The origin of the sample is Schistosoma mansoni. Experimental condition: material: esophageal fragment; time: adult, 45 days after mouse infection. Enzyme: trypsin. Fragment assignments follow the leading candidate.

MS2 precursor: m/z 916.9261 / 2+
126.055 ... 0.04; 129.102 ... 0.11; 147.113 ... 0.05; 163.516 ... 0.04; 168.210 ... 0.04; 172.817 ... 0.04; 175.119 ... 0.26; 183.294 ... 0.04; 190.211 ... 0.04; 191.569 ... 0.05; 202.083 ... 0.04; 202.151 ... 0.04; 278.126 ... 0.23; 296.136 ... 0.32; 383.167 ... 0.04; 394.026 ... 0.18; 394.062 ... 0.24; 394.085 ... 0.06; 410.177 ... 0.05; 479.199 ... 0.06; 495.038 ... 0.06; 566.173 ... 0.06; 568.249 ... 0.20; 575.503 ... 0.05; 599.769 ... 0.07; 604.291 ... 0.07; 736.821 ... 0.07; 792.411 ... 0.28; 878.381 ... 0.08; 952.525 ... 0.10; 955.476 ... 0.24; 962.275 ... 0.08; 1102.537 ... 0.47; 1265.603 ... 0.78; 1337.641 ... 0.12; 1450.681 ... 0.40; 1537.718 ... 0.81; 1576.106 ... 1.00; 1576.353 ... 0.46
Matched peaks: y(1) 175.119, y(7) 792.411, y(8) 955.476, y(9) 1102.537, y(10) 1265.603, y(12) 1450.681, y(13) 1537.718, b(3) 296.136, b(4) 383.167, b(6) 568.249, b(8) 878.381, b(3)-18 278.126, b(5)-18 479.199, SN internal 202.083, AHSN internal 410.177
ID: SAHSNAYFYGFGNNKR
Reliability: 0.90
Mods: none; Elemental formula: C82H113N25O24; Mass error: -0.8 ppm; Matched intensity: 58%; Bonds covered: 7 of 15; Taxon: Schistosoma mansoni